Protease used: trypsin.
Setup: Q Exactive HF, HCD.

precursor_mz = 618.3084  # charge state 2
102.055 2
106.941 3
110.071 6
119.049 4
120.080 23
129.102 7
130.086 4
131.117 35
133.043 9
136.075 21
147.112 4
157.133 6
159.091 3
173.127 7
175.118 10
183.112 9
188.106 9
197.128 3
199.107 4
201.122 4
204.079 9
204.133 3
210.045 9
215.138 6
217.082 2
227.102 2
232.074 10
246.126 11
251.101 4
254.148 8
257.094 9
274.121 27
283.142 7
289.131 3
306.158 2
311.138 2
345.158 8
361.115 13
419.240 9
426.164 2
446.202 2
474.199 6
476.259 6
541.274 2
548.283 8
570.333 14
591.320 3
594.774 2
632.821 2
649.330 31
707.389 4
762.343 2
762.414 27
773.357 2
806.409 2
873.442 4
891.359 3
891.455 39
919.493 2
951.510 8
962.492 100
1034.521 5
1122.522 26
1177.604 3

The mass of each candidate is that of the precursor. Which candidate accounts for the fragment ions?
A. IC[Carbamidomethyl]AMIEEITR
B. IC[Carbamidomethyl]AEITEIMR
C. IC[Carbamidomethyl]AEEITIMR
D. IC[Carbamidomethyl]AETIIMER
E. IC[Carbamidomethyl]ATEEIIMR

Selected: B, IC[Carbamidomethyl]AEITEIMR. A count of matched b and y ions gives 6 for A, 12 for B, 10 for C, 9 for D and 9 for E.

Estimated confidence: 99%
Ion assignments:
ion	m/z
y1+	175.118
y2+	306.158
y3+	419.240
y4+	548.283
y5+	649.330
y6+	762.414
y7+	891.455
y8+	962.492
y9+	1122.522
b2+	274.121
b3+	345.158
b4+	474.199
y2-NH3+	289.131
y7-H2O+	873.442
a2+	246.126
a4+	446.202
internal-IT-H2O	197.128
internal-C[Carbamidomethyl]A-CO	204.079
internal-IT	215.138
internal-C[Carbamidomethyl]A	232.074
internal-C[Carbamidomethyl]AE	361.115
imm(E)	102.055
imm(C(cam))	133.043